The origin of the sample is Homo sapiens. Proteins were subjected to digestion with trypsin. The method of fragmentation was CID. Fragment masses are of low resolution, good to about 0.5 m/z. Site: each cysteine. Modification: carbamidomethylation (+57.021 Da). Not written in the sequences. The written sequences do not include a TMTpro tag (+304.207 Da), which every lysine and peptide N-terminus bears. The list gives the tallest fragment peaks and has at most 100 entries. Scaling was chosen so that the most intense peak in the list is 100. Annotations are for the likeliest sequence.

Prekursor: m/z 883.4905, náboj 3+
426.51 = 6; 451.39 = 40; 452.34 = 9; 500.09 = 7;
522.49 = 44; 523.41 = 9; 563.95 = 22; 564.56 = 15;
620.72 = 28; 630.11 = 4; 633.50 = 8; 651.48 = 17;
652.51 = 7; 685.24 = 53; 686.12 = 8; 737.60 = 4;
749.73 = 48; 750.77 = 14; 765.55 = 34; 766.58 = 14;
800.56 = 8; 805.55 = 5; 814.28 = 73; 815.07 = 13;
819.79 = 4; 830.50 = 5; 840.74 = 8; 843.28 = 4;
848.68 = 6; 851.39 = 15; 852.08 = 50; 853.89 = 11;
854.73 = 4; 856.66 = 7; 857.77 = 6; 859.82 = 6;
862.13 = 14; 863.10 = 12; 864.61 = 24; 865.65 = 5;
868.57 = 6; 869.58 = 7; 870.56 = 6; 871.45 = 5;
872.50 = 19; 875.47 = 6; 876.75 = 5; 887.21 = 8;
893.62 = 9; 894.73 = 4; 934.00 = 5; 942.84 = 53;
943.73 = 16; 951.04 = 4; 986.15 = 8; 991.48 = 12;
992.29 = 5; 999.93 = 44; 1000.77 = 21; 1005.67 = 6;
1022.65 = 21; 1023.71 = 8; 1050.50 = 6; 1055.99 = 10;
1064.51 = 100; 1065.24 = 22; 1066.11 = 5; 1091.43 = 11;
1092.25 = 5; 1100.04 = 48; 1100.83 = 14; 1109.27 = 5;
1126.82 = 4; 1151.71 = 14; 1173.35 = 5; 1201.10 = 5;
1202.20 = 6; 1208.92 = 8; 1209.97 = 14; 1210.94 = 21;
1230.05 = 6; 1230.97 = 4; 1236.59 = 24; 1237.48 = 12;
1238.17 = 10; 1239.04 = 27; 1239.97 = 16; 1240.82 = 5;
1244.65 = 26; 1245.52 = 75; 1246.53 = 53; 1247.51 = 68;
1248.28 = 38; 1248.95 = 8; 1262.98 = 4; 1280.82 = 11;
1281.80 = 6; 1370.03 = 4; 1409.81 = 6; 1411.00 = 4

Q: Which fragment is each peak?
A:
451.39 → y1 +K
522.49 → y2 +A
651.48 → y3 +E
765.55 → y4 +N
893.62 → y5 +Q
1022.65 → y6 +E
1151.71 → y7 +E
1280.82 → y8 +E
1409.81 → y9 +E
737.60 → b1 +K
1126.82 → b4 +NFQ
563.95 → b4^2
620.72 → b5^2 +L
685.24 → b6^2 +E
749.73 → b7^2 +E
814.28 → b8^2 +E
942.84 → b10^2 +EQ
999.93 → b11^2 +N
1064.51 → b12^2 +E
1100.04 → b13^2 +A
633.50 → y3-H2O
452.34 → y1 13C
523.41 → y2 13C
652.51 → y3 13C
766.58 → y4 13C
894.73 → y5 13C
1023.71 → y6 13C
1281.80 → y8 13C
1411.00 → y9 13C

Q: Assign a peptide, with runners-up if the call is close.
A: KNFQLEEEEQNEAK (0.99)

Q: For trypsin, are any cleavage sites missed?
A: 1, C-terminal to K1.

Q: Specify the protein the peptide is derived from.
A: NEDD8 ultimate buster 1 (NUB1, Q9Y5A7), residues 167 to 180.